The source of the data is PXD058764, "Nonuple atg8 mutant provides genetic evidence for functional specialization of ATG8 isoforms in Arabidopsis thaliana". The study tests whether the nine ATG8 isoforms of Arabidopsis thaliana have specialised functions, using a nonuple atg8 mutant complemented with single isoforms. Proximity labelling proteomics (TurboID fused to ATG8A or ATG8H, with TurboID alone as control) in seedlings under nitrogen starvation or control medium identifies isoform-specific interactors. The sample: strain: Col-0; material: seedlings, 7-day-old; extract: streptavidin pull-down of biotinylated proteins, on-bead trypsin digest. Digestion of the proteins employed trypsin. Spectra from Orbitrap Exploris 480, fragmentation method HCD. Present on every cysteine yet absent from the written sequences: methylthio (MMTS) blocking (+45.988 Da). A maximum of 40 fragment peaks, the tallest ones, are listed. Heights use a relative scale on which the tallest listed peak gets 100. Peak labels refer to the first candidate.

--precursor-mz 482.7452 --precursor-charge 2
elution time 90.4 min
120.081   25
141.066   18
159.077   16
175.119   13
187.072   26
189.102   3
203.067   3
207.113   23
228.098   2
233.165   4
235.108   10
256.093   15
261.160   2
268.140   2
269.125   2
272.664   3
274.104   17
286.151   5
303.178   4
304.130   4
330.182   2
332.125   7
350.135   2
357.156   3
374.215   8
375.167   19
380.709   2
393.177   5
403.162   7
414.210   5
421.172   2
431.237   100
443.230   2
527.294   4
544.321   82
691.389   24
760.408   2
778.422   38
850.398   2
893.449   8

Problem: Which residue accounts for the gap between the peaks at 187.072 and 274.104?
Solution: The gap comes to 87.032. The residue that fits is serine (S), residue mass 87.032.

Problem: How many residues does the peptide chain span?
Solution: Residue count: 9.

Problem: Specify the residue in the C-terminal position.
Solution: Arginine (R).

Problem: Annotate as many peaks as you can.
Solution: y1+ +R 175.119, y2+ +Q 303.178, y3+ +A 374.215, y4+ +G 431.237, y5+ +L 544.321, y5++ 272.664, y6+ +F 691.389, y7+ +S 778.422, y8+ +D 893.449, b2+ +AD 187.072, b3+ +S 274.104, b4+ +F 421.172, y2-NH3+ 286.151, y4-NH3+ 414.210, y5-NH3+ 527.294, y7-H2O+ 760.408, y7-H2O++ 380.709, b3-H2O+ 256.093, b4-H2O+ 403.162, a2+ 159.077, a4+ 393.177, int(DS) 203.067, int(SF-CO) 207.113, int(FL-CO) 233.165, int(SF) 235.108, int(FL) 261.160, int(DSF-H2O) 332.125, int(DSF) 350.135, immonium F 120.081

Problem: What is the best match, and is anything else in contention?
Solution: ADSFLGAQR
Assignment confidence: 99%

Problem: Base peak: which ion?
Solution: The peak at m/z 431.237 is the ion y4+, which here means the last 4 residues (GAQR), charge 1+.